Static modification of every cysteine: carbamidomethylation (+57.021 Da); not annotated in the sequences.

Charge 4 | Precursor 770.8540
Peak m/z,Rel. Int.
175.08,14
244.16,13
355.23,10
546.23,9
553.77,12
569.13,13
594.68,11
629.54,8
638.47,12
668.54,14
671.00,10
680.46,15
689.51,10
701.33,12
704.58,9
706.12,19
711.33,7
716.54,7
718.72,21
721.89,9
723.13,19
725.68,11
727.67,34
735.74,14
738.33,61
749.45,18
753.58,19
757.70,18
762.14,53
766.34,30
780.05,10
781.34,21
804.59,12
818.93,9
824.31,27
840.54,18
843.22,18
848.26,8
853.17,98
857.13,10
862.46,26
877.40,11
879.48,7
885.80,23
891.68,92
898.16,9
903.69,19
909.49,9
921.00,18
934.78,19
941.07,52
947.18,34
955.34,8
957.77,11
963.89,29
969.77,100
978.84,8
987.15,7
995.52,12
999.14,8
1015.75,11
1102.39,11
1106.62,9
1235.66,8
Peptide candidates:
- SSSFSDEHSSHSTPTGTLEHEGDKGKHAK (prob. 0.99)
Elemental formula: C127H194N40O50 | Intensity explained: 45% | Backbone bonds with an ion: 16 of 28 | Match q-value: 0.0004 | Source protein: Neuroblast differentiation-associated protein AHNAK (AHNAK, A0ABM5F573) | Position in protein: 5518-5546 | Organism: Pogona vitticeps | Neutral mass: 3079.387 Da
Labelled peaks: 175.08 is b2 | 244.16 is b3-H2O | 355.23 is y3 | 569.13 is y16+++ | 629.54 is b12-H2O++ | 638.47 is b12++ | 668.54 is y6 | 716.54 is y13-H2O++ | 725.68 is y13++ | 735.74 is y21+++ | 781.34 is y22+++ | 804.59 is y15++ | 824.31 is y23+++ | 840.54 is y8 | 853.17 is y16++ | 877.40 is b8 | 891.68 is y25+++ | 903.69 is y17++ | 947.18 is y18++ | 955.34 is b27+++ | 969.77 is y9 or y27+++ | 1015.75 is y19++ | 1106.62 is y10

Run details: The sample material stems from Pogona vitticeps. Tissue homogenized in RIPA buffer with protease inhibitors, trypsin digestion, nanoLC C18 60 min gradient, Orbitrap Fusion Lumos positive DDA, HCD with ion-trap MS2, label-free quantification, Mascot search. Cleavage enzyme: trypsin. Recorded on Orbitrap Fusion Lumos. MS2 resolution: low (0.5 m/z tolerance).